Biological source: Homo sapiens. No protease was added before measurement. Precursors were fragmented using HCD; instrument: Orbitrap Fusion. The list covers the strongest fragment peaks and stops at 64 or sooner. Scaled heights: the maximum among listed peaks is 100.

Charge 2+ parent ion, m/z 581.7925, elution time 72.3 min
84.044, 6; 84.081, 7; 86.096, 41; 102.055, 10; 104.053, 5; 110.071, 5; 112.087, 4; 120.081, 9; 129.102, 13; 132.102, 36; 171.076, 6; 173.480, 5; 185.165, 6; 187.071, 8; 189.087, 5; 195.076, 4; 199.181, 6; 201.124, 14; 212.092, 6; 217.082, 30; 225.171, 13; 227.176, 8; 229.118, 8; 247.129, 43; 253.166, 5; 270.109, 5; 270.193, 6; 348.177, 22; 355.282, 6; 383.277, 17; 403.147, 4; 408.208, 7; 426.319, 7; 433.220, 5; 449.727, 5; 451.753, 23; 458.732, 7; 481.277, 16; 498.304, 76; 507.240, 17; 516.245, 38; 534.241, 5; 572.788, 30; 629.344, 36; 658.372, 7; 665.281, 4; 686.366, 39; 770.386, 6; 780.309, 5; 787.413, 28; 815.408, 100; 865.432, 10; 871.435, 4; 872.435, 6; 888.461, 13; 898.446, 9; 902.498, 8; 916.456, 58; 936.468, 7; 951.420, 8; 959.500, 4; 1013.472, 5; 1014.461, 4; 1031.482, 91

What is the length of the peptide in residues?
10 residues long.

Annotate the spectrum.
ion	m/z
Imm-E-H2O	84.044
Imm-L/I	86.096
Imm-E	102.055
Imm-M	104.053
Imm-R-NH3	112.087
y(1)	132.102
int(GE)	187.071
int(TD-CO)	189.087
int(LL-CO)	199.181
int(TD)	217.082
int(LL)	227.176
y(2)-H2O	229.118
y(2)	247.129
b(2)-NH3	253.166
b(2)	270.193
y(3)	348.177
a(3)	355.282
b(3)	383.277
int(GETD)	403.147
b(7)++	408.208
b(8)-H2O++	449.727
b(8)++	458.732
b(4)-NH3	481.277
b(4)	498.304
b(9)-H2O++	507.240
b(9)++	516.245
y(5)	534.241
prec-H2O++	572.788
b(5)	629.344
a(6)	658.372
y(6)	665.281
b(6)	686.366
y(7)	780.309
a(7)	787.413
b(7)	815.408
a(8)	888.461
b(8)-H2O	898.446
b(8)	916.456
b(9)-H2O	1013.472
b(9)-NH3	1014.461
b(9)	1031.482

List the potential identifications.
RLLDMGETDL
Assignment confidence: 99%